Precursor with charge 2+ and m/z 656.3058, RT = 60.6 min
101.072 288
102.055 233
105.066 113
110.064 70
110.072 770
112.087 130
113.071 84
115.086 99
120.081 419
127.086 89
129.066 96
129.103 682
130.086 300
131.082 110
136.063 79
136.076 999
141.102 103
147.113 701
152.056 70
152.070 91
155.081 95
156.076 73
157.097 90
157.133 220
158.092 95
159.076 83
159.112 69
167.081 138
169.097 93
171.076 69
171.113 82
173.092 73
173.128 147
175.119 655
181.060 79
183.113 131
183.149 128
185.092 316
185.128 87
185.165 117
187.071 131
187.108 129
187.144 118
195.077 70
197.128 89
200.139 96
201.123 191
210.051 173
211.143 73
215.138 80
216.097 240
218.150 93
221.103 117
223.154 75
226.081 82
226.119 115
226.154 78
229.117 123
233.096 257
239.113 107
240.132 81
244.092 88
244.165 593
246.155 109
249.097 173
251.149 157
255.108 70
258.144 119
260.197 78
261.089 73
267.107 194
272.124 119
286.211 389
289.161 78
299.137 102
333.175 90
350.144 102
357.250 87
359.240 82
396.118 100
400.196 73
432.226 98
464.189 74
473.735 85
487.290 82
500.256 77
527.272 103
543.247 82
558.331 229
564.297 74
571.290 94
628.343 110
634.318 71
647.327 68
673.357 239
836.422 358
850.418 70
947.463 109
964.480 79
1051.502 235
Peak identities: 136.076 [imm. Y]; 175.119 [y1]; 836.422 [y7]; 101.072 [imm. Q]; 233.096 [a2]; 673.357 [y6]; 1051.502 [y9]; 102.055 [a1]; 558.331 [y5]; 112.087 [imm. R-NH3]; 246.155 [y2]; 947.463 [y8-NH3]; 158.092 [y1-NH3]; 473.735 [y8-H2O++]; 487.290 [y4]; 359.240 [y3]; 964.480 [y8]; 261.089 [b2]
Best hit: EMSQYDAQLAR
Probability correct: 0.99
Close rivals: -
PTMs: none | Calculated mass: 1310.5925 Da | Intensity explained: 27% | Backbone bonds with an ion: 9 of 10 | Species: Caenorhabditis elegans | Precursor neutral mass: 1310.597 Da

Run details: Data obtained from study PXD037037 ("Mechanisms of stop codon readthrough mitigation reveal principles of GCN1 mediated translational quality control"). Species in the dataset: Caenorhabditis elegans and Homo sapiens. Proteins were proteolysed with trypsin. Setup: Q Exactive HF, HCD.